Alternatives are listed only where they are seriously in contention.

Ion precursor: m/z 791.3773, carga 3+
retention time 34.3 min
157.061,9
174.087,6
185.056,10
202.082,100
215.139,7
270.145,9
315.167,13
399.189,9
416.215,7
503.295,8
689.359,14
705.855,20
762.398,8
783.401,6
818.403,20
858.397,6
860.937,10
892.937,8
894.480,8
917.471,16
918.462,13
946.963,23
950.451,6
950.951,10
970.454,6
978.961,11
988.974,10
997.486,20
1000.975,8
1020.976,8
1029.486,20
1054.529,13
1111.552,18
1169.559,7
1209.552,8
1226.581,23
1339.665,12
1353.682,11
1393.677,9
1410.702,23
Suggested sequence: SNITGDM(+15.99)NIAIDH(+57.02)VEGELTNR, likely, 70%
Labelled peaks:
157.061,9 [none]
174.087,6 [a2]
185.056,10 [b2-NH3]
202.082,100 [b2]
215.139,7 [int. IT]
270.145,9 [none]
315.167,13 [b3]
399.189,9 [b4-NH3]
416.215,7 [b4]
503.295,8 [y4]
689.359,14 [y6]
705.855,20 [y12 2+]
762.398,8 [y13 2+]
783.401,6 [none]
818.403,20 [y7]
858.397,6 [none]
860.937,10 [y15-CH4SO 2+]
892.937,8 [y15 2+]
894.480,8 [none]
917.471,16 [y8]
918.462,13 [none]
946.963,23 [y17-CH4SO 2+]
950.451,6 [y16 2+]
950.951,10 [y16 2+ isotope]
970.454,6 [y17-NH3 2+]
978.961,11 [y17 2+]
988.974,10 [none]
997.486,20 [y18-CH4SO 2+]
1000.975,8 [none]
1020.976,8 [y18-NH3 2+]
1029.486,20 [y18 2+]
1054.529,13 [none]
1111.552,18 [y9]
1169.559,7 [none]
1209.552,8 [y10-NH3]
1226.581,23 [y10]
1339.665,12 [y11]
1353.682,11 [none]
1393.677,9 [y12-NH3]
1410.702,23 [y12]

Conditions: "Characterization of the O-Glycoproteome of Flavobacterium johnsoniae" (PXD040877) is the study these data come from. The sample was sourced from Flavobacterium johnsoniae UW101. Experimental condition: strain: UW101; extract: SDS-PAGE gel bands, trypsin digest. For digestion, trypsin was used. These spectra were measured on Orbitrap Fusion Lumos.